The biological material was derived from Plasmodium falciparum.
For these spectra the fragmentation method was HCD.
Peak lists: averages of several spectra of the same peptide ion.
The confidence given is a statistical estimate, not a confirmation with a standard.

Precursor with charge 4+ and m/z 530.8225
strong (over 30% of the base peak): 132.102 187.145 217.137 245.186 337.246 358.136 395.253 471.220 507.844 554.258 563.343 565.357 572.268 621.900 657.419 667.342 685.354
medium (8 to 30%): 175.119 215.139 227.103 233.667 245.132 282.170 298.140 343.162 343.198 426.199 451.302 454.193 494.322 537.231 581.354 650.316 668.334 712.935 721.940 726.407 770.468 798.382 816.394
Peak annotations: 175.119 is y1 +R, 337.246 is y4(2+) +K(itraq4)LL, 451.302 is y6(2+) +LD, 507.844 is y7(2+) +L, 565.357 is y8(2+) +D, 621.900 is y9(2+) +L, 657.419 is y10(2+) +A, 721.940 is y11(2+) +E, 770.468 is y12(2+) +P, 282.170 is b1 +(itraq4)-H, 395.253 is b2 +L, 494.322 is b3 +V, 581.354 is b4 +S, 712.935 is y11-H2O(2+), 563.343 is b4-H2O, 227.103 is internal-PE, 298.140 is internal-PEA
Peptide matches:
#1 (itraq4)-HLVSPEALDLLDK(itraq4)LLR (prob. 0.99)
Modified residues: an iTRAQ 4-plex tag on the N-terminus and an iTRAQ 4-plex tag on K13 | Calculated mass: 2119.2609 Da | Explained intensity: 43%